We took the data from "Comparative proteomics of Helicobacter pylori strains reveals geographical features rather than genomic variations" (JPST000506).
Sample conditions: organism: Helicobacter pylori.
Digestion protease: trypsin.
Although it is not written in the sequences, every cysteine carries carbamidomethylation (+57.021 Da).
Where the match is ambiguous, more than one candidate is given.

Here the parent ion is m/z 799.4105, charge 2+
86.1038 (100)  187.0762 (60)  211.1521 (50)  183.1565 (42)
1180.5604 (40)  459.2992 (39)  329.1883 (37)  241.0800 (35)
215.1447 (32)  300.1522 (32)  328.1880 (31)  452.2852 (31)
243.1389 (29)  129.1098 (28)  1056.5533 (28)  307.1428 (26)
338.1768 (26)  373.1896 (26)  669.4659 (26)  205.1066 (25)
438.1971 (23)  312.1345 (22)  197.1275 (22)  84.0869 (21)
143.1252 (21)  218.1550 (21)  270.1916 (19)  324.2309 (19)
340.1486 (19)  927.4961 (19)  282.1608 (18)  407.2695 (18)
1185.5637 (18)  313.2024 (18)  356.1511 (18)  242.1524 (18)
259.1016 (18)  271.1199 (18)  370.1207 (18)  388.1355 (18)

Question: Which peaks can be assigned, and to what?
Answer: y2 = 218.1550, y4 = 459.2992, y8 = 927.4961, y9 = 1056.5533, y10 = 1185.5637, b2 = 187.0762, b3 = 300.1522, y3-NH3 = 329.1883, PIL internal = 324.2309, EEE-H2O internal = 370.1207, EEE internal = 388.1355, PILQ internal = 452.2852

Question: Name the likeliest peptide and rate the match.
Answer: GELLEEEEPILQAK (confidence 0.99)

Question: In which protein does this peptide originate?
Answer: Exonuclease (HK440_02670, A0AAE7DUV7, Helicobacter pylori), residues 726 to 739.

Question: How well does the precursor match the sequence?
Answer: The m/z should be 799.4196 in theory, so the error is -11.4 ppm.